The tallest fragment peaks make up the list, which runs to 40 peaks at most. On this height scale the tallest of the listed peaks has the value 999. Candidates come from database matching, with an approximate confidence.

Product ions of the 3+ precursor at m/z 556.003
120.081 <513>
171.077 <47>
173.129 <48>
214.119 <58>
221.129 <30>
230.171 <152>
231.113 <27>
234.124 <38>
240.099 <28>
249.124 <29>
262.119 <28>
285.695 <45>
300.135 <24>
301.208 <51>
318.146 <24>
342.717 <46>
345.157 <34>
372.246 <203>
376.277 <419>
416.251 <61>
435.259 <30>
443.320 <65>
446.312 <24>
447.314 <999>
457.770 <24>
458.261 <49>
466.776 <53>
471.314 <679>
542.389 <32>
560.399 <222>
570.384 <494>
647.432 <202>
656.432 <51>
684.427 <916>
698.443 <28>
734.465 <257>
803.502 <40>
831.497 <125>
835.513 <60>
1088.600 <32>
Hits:
1. (tmt)-AAVVNFTSSLAK(tmt) [confident]
Modified residues: a TMT 6/10/11-plex tag on the N-terminus and a TMT 6/10/11-plex tag on K12
Explained intensity: 91%
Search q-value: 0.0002
Residues the ladder does not order: none
Peak assignments:
120.081,imm F
214.119,internal VN
221.129,internal FT-CO
230.171,tag ion
231.113,internal FT-H2O
234.124,internal NF-CO
249.124,internal FT
262.119,internal NF
301.208,b1
372.246,b2
376.277,y1
443.320,a3
447.314,y2
471.314,b3
542.389,y3-H2O
560.399,y3
570.384,b4
647.432,y4
656.432,a5
684.427,b5
734.465,y5
803.502,a6
831.497,b6
835.513,y6
1088.600,b9-H2O

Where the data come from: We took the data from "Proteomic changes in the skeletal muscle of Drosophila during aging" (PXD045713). The sample under study is from Drosophila melanogaster. Sample details: run type: fraction series; strain: w1118; material: thorax (skeletal muscle), male; mixed conditions: age 1 week and 8 weeks; fraction: 15. Protease for the digest: trypsin. For these measurements the instrument was Orbitrap Fusion and fragmentation was done by HCD.